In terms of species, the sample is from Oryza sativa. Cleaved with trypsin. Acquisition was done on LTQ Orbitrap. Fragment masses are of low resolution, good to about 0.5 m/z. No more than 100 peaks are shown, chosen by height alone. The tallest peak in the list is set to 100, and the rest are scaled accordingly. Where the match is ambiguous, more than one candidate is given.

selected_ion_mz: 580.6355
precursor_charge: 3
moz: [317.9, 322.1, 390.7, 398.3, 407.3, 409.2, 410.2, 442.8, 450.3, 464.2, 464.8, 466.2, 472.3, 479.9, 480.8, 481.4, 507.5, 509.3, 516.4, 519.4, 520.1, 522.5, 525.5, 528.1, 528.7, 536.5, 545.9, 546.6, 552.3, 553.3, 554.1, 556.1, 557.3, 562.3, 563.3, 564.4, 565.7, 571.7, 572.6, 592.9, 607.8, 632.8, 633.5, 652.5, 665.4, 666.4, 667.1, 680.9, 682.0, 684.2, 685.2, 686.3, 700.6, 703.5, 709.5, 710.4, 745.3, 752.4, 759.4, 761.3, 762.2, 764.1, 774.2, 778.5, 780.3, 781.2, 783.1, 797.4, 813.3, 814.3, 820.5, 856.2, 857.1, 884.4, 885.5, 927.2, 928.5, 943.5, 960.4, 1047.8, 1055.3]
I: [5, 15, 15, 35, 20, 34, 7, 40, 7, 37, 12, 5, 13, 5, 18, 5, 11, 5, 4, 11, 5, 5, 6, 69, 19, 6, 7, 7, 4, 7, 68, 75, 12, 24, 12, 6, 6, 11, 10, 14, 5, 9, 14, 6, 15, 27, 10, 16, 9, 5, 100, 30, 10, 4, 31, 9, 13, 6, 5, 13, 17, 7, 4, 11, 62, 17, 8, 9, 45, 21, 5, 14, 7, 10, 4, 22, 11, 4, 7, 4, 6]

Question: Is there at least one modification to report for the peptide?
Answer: No, none to report.

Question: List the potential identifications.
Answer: IHPVVYAFQEFSFR (0.99)

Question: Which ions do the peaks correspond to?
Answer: y5 (685.2); y4 (556.1); b9^2 (528.1); b7 (780.3); y6 (813.3); b8^2 (464.2); y3 (409.2); y5 13C (686.3); b11^2 (666.4); y6 13C (814.3); y6^2 (407.3); y7^2 (480.8); b7 13C (781.2); y2 (322.1); b7^2 (390.7); b10^2 (592.9); y12^2 (745.3); y4 13C (557.3); b9-18^2 (519.4); y3 13C (410.2); y7 (960.4); y8^2 (516.4)

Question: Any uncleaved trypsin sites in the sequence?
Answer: No, none.